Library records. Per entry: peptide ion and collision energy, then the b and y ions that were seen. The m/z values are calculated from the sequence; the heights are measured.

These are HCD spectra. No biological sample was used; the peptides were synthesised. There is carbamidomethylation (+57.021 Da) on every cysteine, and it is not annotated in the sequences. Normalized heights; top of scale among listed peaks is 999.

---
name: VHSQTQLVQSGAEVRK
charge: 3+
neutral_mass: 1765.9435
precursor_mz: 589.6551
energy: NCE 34
peaks:
  147.113: 410  # y1+
  237.135: 339  # b2+
  301.685: 71  # y5++
  324.167: 71  # b3+
  330.195: 125  # y6++
  341.169: 232  # b6++
  373.711: 89  # y7++
  397.711: 178  # b7++
  402.282: 143  # y3+
  452.225: 71  # b4+
  531.325: 71  # y4+
  553.273: 71  # b5+
  602.362: 89  # y5+
  659.383: 357  # y6+
  681.331: 589  # b6+
  683.341: 89  # b13++
  746.416: 981  # y7+
  765.915: 125  # y14++
  794.416: 660  # b7+
  874.474: 999  # y8+
  893.484: 143  # b8+
  973.543: 196  # y9+

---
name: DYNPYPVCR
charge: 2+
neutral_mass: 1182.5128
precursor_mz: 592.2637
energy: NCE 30
peaks:
  175.119: 40  # y1+
  266.139: 40  # y4++
  279.098: 180  # b2+
  335.150: 20  # y2+
  347.671: 30  # y5++
  393.140: 80  # b3+
  396.197: 130  # y6++
  434.218: 20  # y3+
  453.219: 50  # y7++
  490.193: 30  # b4+
  531.271: 549  # y4+
  694.334: 130  # y5+
  791.387: 999  # y6+
  905.430: 110  # y7+

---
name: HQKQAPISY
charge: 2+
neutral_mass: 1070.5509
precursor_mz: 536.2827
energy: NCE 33
peaks:
  182.081: 619  # y1+
  266.125: 470  # b2+
  269.113: 999  # y2+
  297.161: 150  # b5++
  345.688: 799  # b6++
  382.197: 30  # y3+
  394.220: 140  # b3+
  402.230: 759  # b7++
  445.746: 340  # b8++
  479.250: 240  # y4+
  522.278: 110  # b4+
  550.287: 70  # y5+
  593.315: 679  # b5+
  690.368: 50  # b6+
  803.452: 240  # b7+
  806.441: 100  # y7+
  890.484: 40  # b8+
  934.499: 50  # y8+

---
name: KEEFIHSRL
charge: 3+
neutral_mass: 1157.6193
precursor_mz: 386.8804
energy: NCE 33
peaks:
  132.102: 190  # y1+
  256.651: 420  # y4++
  258.145: 50  # b2+
  288.203: 70  # y2+
  313.193: 100  # y5++
  375.235: 669  # y3+
  386.727: 120  # y6++
  387.187: 90  # b3+
  451.248: 80  # y7++
  512.294: 999  # y4+
  515.769: 80  # y8++
  534.256: 50  # b4+
  625.378: 220  # y5+
  647.340: 20  # b5+
  772.446: 160  # y6+
  901.489: 20  # y7+

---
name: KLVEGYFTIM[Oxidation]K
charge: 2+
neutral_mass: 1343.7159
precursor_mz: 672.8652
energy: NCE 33
peaks:
  147.113: 351  # y1+
  242.186: 378  # b2+
  294.148: 999  # y2+
  341.255: 378  # b3+
  407.232: 243  # y3+
  469.753: 81  # b8++
  470.297: 108  # b4+
  508.280: 378  # y4+
  655.348: 243  # y5+
  690.382: 189  # b6+
  818.412: 108  # y6+
  837.451: 216  # b7+
  875.433: 432  # y7+
  938.498: 405  # b8+
  1004.476: 459  # y8+
  1051.582: 270  # b9+
  1103.544: 675  # y9+
  1198.618: 81  # b10+
  1216.628: 270  # y10+